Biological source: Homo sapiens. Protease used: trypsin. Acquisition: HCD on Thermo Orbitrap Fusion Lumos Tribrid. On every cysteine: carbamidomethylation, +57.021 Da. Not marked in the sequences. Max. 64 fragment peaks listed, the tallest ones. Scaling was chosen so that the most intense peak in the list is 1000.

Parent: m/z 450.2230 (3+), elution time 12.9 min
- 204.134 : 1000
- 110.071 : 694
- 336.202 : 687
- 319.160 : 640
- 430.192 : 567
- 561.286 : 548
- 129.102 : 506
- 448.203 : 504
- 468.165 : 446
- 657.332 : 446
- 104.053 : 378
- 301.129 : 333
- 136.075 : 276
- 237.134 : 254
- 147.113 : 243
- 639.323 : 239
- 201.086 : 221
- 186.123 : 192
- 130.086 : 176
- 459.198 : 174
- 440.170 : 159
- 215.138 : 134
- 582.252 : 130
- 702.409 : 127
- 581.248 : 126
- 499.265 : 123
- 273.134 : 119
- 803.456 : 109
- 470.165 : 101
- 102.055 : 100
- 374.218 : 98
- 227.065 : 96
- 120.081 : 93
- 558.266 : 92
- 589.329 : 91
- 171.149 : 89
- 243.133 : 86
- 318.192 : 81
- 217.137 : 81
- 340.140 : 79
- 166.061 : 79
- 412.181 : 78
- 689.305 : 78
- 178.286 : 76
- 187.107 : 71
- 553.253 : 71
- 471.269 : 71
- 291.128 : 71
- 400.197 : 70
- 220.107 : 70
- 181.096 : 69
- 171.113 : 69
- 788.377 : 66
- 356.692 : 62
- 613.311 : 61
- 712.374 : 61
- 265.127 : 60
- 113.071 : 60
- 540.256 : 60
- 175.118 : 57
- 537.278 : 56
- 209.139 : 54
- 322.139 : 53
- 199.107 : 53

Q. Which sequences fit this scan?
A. VVHYTGMLEDGK
Confidence: 95%

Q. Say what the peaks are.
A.
| m/z | ion |
|---|---|
| 147.113 | y1 |
| 204.134 | y2 |
| 319.160 | y3 |
| 448.203 | y4 |
| 561.286 | y5 |
| 336.202 | b3 |
| 499.265 | b4 |
| 657.332 | b6 |
| 788.377 | b7 |
| 129.102 | y1-H2O |
| 130.086 | y1-NH3 |
| 186.123 | y2-H2O |
| 187.107 | y2-NH3 |
| 430.192 | y4-H2O |
| 318.192 | b3-H2O |
| 639.323 | b6-H2O |
| 171.149 | a2 |
| 471.269 | a4 |
| 209.139 | int VH-CO |
| 215.138 | int LE-CO |
| 237.134 | int VH |
| 243.133 | int LE |
| 273.134 | int HY-CO |
| 301.129 | int HY |
| 322.139 | int YTG |
| 400.197 | int VHY |
| 459.198 | int HYTG |
| 102.055 | Imm-E |
| 104.053 | Imm-M |
| 110.071 | Imm-H |
| 136.075 | Imm-Y |

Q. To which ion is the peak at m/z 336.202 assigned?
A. The ion b3 accounts for m/z 336.202: the first 3 residues (VVH), charge 1+.

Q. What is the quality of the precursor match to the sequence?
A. Against the calculated m/z of 450.2237, the error is -1.6 ppm.